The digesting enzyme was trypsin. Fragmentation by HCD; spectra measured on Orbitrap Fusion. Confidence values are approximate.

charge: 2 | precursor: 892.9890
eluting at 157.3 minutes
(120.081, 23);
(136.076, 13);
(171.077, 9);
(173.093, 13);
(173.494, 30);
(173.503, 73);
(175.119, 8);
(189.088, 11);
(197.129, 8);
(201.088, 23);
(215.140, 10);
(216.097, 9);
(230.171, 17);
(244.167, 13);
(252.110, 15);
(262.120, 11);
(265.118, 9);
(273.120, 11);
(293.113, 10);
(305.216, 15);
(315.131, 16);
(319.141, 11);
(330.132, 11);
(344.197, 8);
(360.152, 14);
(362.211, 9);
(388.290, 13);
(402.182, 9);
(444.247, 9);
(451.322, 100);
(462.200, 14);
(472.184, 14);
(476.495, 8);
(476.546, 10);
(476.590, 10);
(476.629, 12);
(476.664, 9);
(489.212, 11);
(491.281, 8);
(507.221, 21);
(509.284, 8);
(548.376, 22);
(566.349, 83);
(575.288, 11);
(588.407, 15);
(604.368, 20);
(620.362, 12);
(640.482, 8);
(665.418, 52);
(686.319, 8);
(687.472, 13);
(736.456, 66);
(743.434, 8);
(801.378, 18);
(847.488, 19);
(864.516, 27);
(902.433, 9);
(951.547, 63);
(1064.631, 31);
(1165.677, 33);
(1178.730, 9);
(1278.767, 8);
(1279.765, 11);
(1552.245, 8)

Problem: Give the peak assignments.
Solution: 451.322 (y(1)); 566.349 (y(2)); 665.418 (y(3)); 736.456 (y(4)); 864.516 (y(5)); 951.547 (y(6)); 1064.631 (y(7)); 1165.677 (y(8)); 1278.767 (y(9)); 189.088 (b(2)); 360.152 (b(4)); 507.221 (b(5)); 847.488 (y(5)-NH3); 171.077 (b(2)-H2O); 489.212 (b(5)-H2O); 197.129 (internal LT-H2O); 215.140 (internal LT); 216.097 (internal SQ); 262.120 (internal NF); 273.120 (internal TGN); 319.141 (internal GNF); 344.197 (internal FLT-H2O); 362.211 (internal FLT); 120.081 (imm. F); 305.216 (cleaved tag); 1279.765 (y(9) isotope)

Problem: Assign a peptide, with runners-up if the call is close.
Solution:
- STGNFLTLSQAVDK[TMTpro]	0.99

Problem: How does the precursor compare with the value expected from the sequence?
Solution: The calculated value is m/z 892.9893, and the resulting error is -0.3 ppm.

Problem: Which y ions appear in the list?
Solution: y1, y2, y3, y4, y5, y6, y7, y8 and y9.